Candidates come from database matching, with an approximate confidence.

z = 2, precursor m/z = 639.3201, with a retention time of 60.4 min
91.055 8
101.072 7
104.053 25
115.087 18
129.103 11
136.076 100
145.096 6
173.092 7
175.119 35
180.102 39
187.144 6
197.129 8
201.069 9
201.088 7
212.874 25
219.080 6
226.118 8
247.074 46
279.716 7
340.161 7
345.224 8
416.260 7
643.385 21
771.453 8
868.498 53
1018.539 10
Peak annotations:
- 101.072: Q immonium
- 104.053: M immonium
- 136.076: Y immonium
- 175.119: y1
- 219.080: a2
- 226.118: int(PQ)
- 247.074: b2
- 340.161: int(PQN)
- 345.224: y3
- 416.260: y4
- 643.385: y6
- 771.453: y7
- 868.498: y8
Candidate sequences:
#1 MDYPQNLAAVR | very strong
Monoisotopic mass: 1276.6234 Da; Precursor error: +1.8 ppm; Cleavages seen: 7 of 10; Measured neutral mass: 1276.626 Da; Order taken from the database: M1-D2, N6-L7, A9-V10

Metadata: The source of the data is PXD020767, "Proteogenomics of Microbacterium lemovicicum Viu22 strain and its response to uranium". Organism: Microbacterium sp. LEw-1055. Sample conditions: strain: Viu22. Digest: trypsin. The spectra were recorded on Q Exactive HF.